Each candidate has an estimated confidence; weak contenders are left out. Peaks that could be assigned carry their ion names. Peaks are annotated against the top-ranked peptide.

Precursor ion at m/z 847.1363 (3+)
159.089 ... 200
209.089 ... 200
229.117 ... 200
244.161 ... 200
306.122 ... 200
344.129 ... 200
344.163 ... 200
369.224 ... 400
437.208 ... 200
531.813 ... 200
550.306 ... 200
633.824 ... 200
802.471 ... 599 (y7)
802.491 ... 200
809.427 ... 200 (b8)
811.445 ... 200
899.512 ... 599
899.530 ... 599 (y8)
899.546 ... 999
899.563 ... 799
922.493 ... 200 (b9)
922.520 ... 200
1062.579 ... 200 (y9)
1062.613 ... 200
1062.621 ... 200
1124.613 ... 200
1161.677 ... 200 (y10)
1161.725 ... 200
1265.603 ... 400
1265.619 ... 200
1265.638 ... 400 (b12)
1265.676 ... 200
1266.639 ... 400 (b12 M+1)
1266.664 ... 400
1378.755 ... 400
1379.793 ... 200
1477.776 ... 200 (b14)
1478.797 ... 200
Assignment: TLTAVHDAILDDLVYPTEIVGKR
Conf.: high, 90%
Precursor error: +7.0 ppm
Backbone bonds with an ion: 7 of 22
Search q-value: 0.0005
Source protein: 40S ribosomal protein S7 (CHLRE_12g498900v5, A8JGI9)
Location: 120-142
Measured neutral mass: 2538.387 Da
Residues whose order the peaks leave open: T1-A8, L10-D12, T17-R23

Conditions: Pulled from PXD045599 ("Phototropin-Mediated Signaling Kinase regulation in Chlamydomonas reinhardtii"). Sample from Chlamydomonas reinhardtii. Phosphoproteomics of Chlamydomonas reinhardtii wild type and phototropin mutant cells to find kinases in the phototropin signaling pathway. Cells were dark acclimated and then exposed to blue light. The digest was prepared with trypsin. Note that the instrument was TripleTOF 5600.